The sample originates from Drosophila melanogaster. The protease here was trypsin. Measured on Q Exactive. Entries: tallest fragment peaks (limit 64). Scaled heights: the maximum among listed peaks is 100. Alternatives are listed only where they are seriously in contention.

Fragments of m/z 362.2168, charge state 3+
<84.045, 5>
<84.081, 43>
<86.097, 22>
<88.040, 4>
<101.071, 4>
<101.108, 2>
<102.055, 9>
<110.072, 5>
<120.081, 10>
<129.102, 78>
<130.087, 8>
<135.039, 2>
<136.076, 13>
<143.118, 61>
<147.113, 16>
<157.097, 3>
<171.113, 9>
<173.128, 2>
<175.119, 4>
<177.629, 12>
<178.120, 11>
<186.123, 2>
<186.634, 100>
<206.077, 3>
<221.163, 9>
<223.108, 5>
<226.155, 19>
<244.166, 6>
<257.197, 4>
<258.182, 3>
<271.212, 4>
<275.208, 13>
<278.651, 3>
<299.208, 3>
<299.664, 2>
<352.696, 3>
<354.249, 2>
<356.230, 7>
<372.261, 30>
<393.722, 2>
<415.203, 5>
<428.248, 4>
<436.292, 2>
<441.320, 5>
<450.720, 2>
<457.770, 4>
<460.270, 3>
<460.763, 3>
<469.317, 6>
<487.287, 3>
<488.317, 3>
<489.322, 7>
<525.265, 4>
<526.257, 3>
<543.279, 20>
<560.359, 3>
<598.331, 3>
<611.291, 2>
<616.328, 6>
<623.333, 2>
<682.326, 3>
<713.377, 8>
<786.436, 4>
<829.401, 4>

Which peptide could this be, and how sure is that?
GIKGIEDPKK
Reliability: very high, 99%

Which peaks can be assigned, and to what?
84.045 E-H2O immonium
84.081 K-NH3 immonium
86.097 L/I immonium
88.040 D immonium
101.108 K immonium
102.055 E immonium
129.102 y1-H2O
130.087 y1-NH3
143.118 a2
147.113 y1
171.113 b2
178.120 y3-NH3^2
186.123 internal KG
186.634 y3^2
226.155 b5-H2O^2
257.197 y2-H2O
258.182 y2-NH3
271.212 a3
275.208 y2
299.208 b3
299.664 y5-H2O^2
354.249 y3-H2O
356.230 b4
372.261 y3
393.722 y7^2
428.248 internal KGIE
441.320 a5
457.770 y8^2
460.763 b9-H2O^2
469.317 b5
487.287 y4
616.328 y5
713.377 b7
786.436 y7

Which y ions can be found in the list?
y1, y2, y3, y4, y5, y7 and y8.